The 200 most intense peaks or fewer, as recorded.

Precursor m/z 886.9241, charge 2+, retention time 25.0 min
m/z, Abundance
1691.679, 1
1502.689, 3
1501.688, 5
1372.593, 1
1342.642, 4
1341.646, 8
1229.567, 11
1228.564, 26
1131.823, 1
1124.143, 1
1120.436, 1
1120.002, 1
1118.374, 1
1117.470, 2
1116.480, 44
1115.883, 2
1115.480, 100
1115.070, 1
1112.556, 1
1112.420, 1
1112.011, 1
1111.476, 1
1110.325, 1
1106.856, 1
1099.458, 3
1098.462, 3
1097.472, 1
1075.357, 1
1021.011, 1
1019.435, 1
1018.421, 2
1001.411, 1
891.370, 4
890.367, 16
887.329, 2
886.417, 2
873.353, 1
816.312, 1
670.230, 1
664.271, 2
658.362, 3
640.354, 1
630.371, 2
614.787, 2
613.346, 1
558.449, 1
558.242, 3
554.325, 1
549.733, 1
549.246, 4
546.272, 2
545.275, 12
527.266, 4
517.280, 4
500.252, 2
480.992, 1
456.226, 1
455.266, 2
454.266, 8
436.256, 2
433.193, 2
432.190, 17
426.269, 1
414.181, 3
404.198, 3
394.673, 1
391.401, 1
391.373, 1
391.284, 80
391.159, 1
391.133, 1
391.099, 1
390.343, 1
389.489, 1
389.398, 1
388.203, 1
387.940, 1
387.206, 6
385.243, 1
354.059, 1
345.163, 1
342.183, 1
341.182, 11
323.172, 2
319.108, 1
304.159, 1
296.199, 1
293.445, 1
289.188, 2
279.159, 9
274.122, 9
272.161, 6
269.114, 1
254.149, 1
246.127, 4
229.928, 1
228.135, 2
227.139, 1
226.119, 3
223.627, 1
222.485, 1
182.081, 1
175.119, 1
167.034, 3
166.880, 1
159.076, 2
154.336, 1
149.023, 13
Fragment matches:
175.12 → y1+
304.16 → y2+
549.25 → y4+
664.27 → y5+
890.37 → y7+
1018.42 → y8+
1115.48 → y9+
558.24 → y9++
1228.56 → y10+
614.79 → y10++
1341.65 → y11+
1501.69 → y12+
159.08 → b2+
272.16 → b3+
432.19 → b4+
545.28 → b5+
658.36 → b6+
1097.47 → y9-H2O+
1098.46 → y9-NH3+
549.73 → y9-NH3++
254.15 → b3-H2O+
414.18 → b4-H2O+
527.27 → b5-H2O+
640.35 → b6-H2O+
404.20 → a4+
517.28 → a5+
226.12 → PQ internal
246.13 → LC[+57.0215]-CO internal
274.12 → LC[+57.0215] internal
323.17 → PQP internal
387.21 → LC[+57.0215]I internal
436.26 → LPQP internal
433.19 → b4+ 13C
891.37 → y7+ 13C
1099.46 → y9-NH3+ 13C
1116.48 → y9+ 13C
1229.57 → y10+ 13C
1342.64 → y11+ 13C
1502.69 → y12+ 13C
Best hit: SALC[+57.0215]ILPQPEDMNER, very strong
Elemental formula: C73H121N21O26S2
Theoretical neutral mass: 1771.8233 Da
Bonds covered: 11 of 14
Protein's organism: Homo sapiens
Measured neutral mass: 1771.834 Da
Specificity: one end was not made by the enzyme
Stretches of unproven order: S1-A2, P9-E10, M12-N13

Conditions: The sample material stems from Homo sapiens. Sample conditions: material: recombinant DIAPH1 DID-DAD protein complex; treatment: cross-linker BS3 (bis(sulfosuccinimidyl)suberate); extract: SDS-PAGE band, in-gel trypsin digest. Digest: trypsin. Fragmentation by HCD; spectra measured on LTQ Orbitrap Velos.